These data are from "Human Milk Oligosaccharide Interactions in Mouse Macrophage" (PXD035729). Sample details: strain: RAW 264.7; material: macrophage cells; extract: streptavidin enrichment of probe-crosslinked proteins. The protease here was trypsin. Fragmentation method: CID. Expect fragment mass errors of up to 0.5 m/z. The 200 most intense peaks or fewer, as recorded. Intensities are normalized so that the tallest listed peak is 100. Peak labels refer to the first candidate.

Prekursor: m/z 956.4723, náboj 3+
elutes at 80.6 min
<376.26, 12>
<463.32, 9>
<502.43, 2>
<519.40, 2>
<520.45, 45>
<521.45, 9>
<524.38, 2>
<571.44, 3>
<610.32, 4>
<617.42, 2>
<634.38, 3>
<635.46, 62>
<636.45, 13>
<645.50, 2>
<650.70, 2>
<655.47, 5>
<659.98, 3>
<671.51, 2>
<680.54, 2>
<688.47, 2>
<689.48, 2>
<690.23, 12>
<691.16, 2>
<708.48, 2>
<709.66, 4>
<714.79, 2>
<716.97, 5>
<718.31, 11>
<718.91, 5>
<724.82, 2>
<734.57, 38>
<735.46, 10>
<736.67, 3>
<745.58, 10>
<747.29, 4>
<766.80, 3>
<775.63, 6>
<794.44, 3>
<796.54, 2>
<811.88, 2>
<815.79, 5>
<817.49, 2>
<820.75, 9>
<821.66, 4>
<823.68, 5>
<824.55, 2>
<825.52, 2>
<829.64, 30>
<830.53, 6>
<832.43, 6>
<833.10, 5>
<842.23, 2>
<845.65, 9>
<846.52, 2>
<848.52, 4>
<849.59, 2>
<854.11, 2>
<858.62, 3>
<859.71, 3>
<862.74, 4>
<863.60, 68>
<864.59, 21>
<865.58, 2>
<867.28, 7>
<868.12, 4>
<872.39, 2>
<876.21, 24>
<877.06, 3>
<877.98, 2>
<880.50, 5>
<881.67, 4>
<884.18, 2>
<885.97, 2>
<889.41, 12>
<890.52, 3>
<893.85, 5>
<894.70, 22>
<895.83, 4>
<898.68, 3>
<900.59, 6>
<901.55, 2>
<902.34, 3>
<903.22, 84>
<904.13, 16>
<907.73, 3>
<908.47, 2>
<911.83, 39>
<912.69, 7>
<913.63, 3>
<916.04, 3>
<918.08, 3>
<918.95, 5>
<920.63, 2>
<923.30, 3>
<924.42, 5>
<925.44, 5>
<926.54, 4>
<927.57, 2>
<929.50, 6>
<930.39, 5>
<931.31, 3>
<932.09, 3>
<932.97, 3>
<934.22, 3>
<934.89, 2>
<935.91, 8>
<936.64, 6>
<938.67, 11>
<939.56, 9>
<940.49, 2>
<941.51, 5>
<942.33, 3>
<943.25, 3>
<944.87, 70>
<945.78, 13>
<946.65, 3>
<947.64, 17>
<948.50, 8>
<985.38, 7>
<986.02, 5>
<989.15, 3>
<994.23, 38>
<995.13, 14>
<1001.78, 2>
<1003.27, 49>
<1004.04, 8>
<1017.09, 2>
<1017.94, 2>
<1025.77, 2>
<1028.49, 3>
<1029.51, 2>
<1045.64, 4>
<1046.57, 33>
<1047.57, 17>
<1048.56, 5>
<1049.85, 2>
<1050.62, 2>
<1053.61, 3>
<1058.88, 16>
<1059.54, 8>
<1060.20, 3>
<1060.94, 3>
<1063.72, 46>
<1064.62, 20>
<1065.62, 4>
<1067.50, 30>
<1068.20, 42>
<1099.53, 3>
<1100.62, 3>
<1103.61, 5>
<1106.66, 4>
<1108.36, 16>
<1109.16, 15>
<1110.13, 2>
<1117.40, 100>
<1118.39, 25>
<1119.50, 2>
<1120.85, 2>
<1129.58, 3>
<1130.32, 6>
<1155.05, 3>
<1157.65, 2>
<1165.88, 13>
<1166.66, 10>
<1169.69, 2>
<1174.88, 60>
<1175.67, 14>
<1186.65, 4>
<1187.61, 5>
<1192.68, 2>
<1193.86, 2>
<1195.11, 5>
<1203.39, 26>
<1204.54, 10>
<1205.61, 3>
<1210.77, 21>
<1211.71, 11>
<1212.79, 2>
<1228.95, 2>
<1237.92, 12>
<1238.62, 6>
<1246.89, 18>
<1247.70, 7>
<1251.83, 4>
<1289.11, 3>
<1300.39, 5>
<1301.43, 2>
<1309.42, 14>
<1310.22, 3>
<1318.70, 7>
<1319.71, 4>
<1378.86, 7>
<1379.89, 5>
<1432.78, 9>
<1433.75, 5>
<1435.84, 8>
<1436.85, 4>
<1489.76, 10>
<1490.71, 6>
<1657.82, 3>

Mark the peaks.
376.26 is y1+, 463.32 is y2+, 520.45 is y3+, 521.45 is y3+ iso1, 610.32 is b5+, 617.42 is y4-H2O+, 635.46 is y4+, 636.45 is y4+ iso1, 690.23 is y11++, 718.31 is y12++, 734.57 is y5+, 735.46 is y5+ iso1, 745.58 is b14++, 829.64 is b16++, 845.65 is y6-H2O+, 848.52 is b7+, 849.59 is b7+ iso1, 863.60 is y6+, 864.59 is y6+ iso1, 876.21 is y15++, 903.22 is b17++, 911.83 is y16++, 929.50 is b8-H2O+, 930.39 is b8-H2O+ iso1, 947.64 is b8+, 948.50 is b8+ iso1, 994.23 is b19-H2O++, 1003.27 is b19++, 1045.64 is y8-H2O+, 1046.57 is b9+, 1047.57 is b9+ iso1, 1063.72 is y8+, 1064.62 is y8+ iso1, 1067.50 is b20++, 1108.36 is b21-H2O++, 1117.40 is b21++, 1165.88 is b22-H2O++, 1174.88 is b22++, 1186.65 is b11-H2O+, 1203.39 is b23++, 1210.77 is y9+, 1211.71 is y9+ iso1, 1246.89 is b24++, 1309.42 is y23++, 1318.70 is b12+, 1319.71 is b12+ iso1, 1378.86 is y11+, 1379.89 is y11+ iso1, 1432.78 is b13+, 1433.75 is b13+ iso1, 1435.84 is y12+, 1436.85 is y12+ iso1, 1489.76 is b14+, 1490.71 is b14+ iso1, 1657.82 is b16+

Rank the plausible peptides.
{"LHDEDHTVVASNNGPAFTVEVDGSK[+229.1629]": "almost certain, 99%"}